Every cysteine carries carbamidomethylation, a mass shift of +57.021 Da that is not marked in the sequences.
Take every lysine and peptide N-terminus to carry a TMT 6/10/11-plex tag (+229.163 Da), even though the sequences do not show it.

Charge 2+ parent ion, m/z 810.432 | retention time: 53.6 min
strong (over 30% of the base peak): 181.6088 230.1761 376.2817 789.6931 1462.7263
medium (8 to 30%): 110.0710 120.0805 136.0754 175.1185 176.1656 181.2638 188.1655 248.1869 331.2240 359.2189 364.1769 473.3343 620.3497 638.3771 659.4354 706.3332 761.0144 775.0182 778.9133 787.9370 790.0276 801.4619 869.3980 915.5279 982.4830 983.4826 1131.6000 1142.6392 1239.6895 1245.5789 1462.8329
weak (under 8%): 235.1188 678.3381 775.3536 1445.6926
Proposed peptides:
- EMSEYLFDK, very high
Chemical formula: C68[13C]8H116N12[15N]2O22S | Calculated mass: 1618.8318 Da | Matched intensity: 27% | Bond coverage: 5 of 8 | Source protein: Integration host factor subunit alpha (ihfA, P0A6X9) | Stretches of unproven order: M2-E4, F7-D8
Ion assignments: 120.0805 is F immonium; 136.0754 is Y immonium; 331.2240 is a1; 359.2189 is b1; 376.2817 is y1; 638.3771 is y3; 678.3381 is a4; 706.3332 is b4; 869.3980 is b5; 982.4830 is b6; 983.4826 is b6 iso1

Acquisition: The sample was sourced from Escherichia coli. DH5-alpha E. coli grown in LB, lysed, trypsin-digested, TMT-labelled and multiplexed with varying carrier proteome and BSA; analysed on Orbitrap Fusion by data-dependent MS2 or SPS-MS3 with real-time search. Sample details: strain: DH5-alpha; material: cell lysate digest; medium: LB broth. Protease: trypsin. Run on Orbitrap Fusion, fragmented with HCD.